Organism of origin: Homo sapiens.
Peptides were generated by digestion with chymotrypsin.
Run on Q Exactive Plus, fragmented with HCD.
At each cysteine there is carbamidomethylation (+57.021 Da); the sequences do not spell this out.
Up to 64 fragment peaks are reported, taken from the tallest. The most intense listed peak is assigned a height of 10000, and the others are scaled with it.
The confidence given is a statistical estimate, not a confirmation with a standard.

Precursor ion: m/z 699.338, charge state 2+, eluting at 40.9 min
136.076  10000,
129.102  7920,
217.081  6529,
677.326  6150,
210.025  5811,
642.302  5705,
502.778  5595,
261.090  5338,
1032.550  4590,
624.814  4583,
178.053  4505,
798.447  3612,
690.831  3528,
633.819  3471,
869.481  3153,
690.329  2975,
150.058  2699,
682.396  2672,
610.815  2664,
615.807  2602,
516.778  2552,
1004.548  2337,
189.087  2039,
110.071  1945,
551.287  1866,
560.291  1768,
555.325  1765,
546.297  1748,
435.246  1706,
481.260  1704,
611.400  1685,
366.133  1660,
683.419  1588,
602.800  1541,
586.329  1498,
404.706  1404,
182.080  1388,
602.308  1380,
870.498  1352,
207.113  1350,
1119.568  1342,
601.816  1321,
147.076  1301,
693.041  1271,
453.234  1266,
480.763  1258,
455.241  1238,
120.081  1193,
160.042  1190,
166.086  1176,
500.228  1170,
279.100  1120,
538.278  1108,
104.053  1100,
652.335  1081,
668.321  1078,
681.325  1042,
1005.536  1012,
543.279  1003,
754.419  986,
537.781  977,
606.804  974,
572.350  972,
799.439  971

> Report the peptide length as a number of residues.
12 residues in total.

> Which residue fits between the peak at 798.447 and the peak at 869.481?
The separation is 71.034, consistent with alanine (A) at residue mass 71.037.

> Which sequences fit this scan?
TPRLSKDAYSEM
Confidence: 99%

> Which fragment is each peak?
imm(M) 104.053
imm(Y) 136.076
y1 150.058
y2-H2O 261.090
y2 279.100
y3 366.133
b8++ 435.246
b9++ 516.778
b10-H2O++ 551.287
b5 555.325
b10++ 560.291
b11-H2O++ 615.807
b11++ 624.814
b6 683.419
parent-H2O++ 690.329
parent-NH3++ 690.831
b7 798.447
b8 869.481
a9 1004.548
b9 1032.550

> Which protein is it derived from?
Novel acetylcholine receptor chaperone (TMEM35A, Q53FP2), residues 29 to 40.